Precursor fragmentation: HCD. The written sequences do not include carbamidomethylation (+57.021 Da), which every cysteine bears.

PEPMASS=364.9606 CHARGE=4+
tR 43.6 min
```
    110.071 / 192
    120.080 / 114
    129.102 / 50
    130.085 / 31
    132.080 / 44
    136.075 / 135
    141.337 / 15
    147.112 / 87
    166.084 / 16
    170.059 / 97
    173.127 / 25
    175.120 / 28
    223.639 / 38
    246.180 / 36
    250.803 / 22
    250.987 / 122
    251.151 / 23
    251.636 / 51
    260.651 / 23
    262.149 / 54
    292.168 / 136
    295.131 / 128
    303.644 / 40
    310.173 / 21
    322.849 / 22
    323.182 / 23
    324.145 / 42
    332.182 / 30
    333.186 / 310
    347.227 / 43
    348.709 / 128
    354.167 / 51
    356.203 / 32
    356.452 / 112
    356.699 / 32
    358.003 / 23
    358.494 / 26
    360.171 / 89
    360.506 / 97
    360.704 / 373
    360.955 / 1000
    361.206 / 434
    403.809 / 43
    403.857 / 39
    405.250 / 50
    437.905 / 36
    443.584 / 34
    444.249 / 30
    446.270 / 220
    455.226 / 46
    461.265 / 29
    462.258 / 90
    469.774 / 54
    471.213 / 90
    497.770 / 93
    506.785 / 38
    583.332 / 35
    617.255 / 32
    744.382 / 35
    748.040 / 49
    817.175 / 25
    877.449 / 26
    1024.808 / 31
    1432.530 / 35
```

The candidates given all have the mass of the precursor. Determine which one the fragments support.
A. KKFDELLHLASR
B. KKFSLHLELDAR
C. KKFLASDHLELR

(A)
Matched b and y fragment ions: 12 for A, 4 for B and 3 for C.

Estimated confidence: confident
Peak identities: 175.120 y1, 262.149 y2, 333.186 y3, 446.270 y4, 223.639 y4^2+, 583.332 y5, 292.168 y5^2+, 348.709 y6^2+, 405.250 y7^2+, 469.774 y8^2+, 443.584 y11^3+, 129.102 b2^2+, 461.265 y8-17^2+, 251.636 b4-17^2+, 744.382 b6-17, 497.770 b8-17^2+, 360.704 p-17^4+, 110.071 H immonium, 120.080 F immonium